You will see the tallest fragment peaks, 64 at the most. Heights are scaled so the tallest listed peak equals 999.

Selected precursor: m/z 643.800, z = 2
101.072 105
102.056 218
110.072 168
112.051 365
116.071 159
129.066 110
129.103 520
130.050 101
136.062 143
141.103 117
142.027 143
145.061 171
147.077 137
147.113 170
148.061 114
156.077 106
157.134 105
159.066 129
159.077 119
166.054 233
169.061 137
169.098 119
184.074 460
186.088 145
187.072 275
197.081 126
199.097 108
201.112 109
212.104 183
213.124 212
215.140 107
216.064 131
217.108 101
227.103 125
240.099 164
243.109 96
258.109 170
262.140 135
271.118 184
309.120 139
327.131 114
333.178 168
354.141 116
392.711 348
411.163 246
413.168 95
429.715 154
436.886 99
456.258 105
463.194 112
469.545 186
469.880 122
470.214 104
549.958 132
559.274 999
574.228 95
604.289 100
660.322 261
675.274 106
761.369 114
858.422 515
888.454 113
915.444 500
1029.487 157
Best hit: EGANGPTTPEADK (0.99)
Mods: none; Explained intensity: 45%; Source protein: Glutamate dehydrogenase 1, mitochondrial (Glud1, P26443); Residues: 403-415; Neutral mass: 1285.585 Da
Fragment ions: 559.274 is y5 | 129.103 is y1-H2O | 858.422 is y8 | 915.444 is y9 | 187.072 is b2 | 660.322 is y6 | 411.163 is b5-H2O | 102.056 is a1 | 147.113 is y1 | 258.109 is b3 | 333.178 is y3 | 240.099 is b3-H2O | 1029.487 is y10 | 429.715 is y8 2+ | 169.061 is b2-H2O | 262.140 is y2 | 159.077 is a2 | 354.141 is b4-H2O | 761.369 is y7 | 243.109 is int. GAN | 413.168 is int. PEAD

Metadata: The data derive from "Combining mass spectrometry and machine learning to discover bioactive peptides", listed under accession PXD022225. The origin of the sample is Mus musculus. Experimental condition: material: brain; strain: C57BL/KS; genotype: Lepr db/+; health: lean control; time: age 15 weeks. The experiment did not involve protease digestion of the sample. The peptide ions were fragmented by HCD.